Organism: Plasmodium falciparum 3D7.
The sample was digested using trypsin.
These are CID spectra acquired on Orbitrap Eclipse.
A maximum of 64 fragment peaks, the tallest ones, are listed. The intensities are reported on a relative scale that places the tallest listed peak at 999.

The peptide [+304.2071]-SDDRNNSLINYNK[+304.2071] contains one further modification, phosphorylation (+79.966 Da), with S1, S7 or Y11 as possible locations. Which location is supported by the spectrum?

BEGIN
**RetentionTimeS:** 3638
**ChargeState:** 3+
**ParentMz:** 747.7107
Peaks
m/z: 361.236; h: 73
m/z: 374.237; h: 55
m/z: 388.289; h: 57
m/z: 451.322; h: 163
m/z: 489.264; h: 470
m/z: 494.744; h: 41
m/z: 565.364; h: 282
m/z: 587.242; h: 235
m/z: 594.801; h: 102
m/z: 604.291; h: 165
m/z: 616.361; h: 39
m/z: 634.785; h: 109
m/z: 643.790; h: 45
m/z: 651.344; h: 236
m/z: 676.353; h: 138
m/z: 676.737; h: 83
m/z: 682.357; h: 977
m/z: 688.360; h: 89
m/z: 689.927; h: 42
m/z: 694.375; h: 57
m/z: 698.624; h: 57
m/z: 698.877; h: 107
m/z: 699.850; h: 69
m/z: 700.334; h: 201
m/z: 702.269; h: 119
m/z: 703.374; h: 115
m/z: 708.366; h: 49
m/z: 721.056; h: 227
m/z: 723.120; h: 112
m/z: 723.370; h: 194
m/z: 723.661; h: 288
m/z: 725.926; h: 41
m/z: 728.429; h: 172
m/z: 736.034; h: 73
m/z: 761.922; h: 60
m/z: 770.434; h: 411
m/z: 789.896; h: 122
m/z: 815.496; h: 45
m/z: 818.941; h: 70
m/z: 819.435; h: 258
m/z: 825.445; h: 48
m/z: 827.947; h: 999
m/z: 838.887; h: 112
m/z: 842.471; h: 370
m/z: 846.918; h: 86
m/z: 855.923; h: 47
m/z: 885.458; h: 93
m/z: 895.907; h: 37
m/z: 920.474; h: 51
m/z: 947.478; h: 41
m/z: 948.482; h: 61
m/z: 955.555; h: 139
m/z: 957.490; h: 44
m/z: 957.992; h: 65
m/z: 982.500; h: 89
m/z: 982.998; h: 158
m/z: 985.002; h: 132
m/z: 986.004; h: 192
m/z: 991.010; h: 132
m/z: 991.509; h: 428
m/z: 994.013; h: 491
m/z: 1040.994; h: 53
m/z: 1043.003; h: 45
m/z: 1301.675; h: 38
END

Ion(s) b3 at 702.269, y10²⁺ at 770.434 and y11²⁺ at 827.947: match for S1, no match for S7. S1 accounts for y10²⁺ at 770.434, y11²⁺ at 827.947 and y4 at 842.471, which Y11 cannot do. The peptide is [+304.2071]-S[+79.9663]DDRNNSLINYNK[+304.2071], with the modification on S1.

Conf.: 99%
Peaks accounted for: y1 = 451.32; y2 = 565.36; y3 = 728.43; y4 = 842.47; y5 = 955.56; y10²⁺ = 770.43; y11²⁺ = 827.95; y12²⁺ = 885.46; b2 = 587.24; b3 = 702.27; b8²⁺ = 643.79; b9²⁺ = 700.33; b11²⁺ = 838.89; b12²⁺ = 895.91; y4-NH3 = 825.45; y10-NH3²⁺ = 761.92; y11-H2O²⁺ = 818.94; y11-NH3²⁺ = 819.44; b2-H3PO4 = 489.26; b3-H3PO4 = 604.29; b6-H3PO4²⁺ = 494.74; b8-H3PO4²⁺ = 594.80; b8-H2O²⁺ = 634.79; b9-H3PO4 = 1301.68; b9-H3PO4²⁺ = 651.34; b10-H3PO4²⁺ = 708.37; b11-H3PO4²⁺ = 789.90; b12-H3PO4²⁺ = 846.92